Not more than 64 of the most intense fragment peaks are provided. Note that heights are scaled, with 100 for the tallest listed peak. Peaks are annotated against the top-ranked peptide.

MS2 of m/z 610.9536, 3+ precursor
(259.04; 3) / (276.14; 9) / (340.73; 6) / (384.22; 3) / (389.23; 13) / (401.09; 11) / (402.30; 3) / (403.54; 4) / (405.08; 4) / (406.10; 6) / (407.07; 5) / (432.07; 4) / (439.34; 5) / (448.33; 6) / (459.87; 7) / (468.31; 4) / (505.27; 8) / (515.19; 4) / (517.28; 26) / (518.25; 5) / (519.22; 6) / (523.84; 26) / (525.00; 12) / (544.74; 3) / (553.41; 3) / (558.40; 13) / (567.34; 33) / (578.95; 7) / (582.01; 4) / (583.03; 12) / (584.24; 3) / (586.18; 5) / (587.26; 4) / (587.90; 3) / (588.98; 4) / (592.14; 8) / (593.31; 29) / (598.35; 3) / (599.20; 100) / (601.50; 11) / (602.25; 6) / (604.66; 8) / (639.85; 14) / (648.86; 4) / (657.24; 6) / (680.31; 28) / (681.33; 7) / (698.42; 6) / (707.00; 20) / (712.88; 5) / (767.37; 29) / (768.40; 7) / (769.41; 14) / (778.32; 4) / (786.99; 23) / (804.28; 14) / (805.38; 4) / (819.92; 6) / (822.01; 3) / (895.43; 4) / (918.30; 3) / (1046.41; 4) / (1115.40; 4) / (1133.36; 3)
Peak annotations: 259.04: b2; 276.14: y2; 384.22: y6^2; 389.23: y3; 401.09: b3-18; 448.33: y7^2; 505.27: y8^2; 517.28: y4; 518.25: y4 M+1; 523.84: b9-18^2; 567.34: b10-18^2; 578.95: y9^2; 586.18: b5-18; 657.24: b6-18; 680.31: y5; 681.33: y5 M+1; 707.00: y12^2; 767.37: y6; 768.40: y6 M+1; 769.41: b13-18^2; 786.99: y13^2; 804.28: b7-18; 805.38: b7-18 M+1; 895.43: y7; 918.30: b8-18; 1046.41: b9-18
Peptide candidates:
1. EEC(cam)GKAFNQSYQLTR [0.99]
Chemical formula: C77H119N23O27S; Monoisotopic mass: 1829.8366 Da; Intensity explained: 49%; Cleavages seen: 10 of 14; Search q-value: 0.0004; Termini: one end was not made by the enzyme; Order taken from the database: G4-A6, T14-R15

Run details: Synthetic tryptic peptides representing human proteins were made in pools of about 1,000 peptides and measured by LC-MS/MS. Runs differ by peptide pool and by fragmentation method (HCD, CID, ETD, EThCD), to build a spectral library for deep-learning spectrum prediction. Experimental condition: run type: standard; material: synthetic tryptic peptide pool. The fragmentation method was CID, and the measurements were made on Orbitrap Fusion ETD. Fragment tolerance: 0.5 m/z. Sample: chemically synthesised peptides.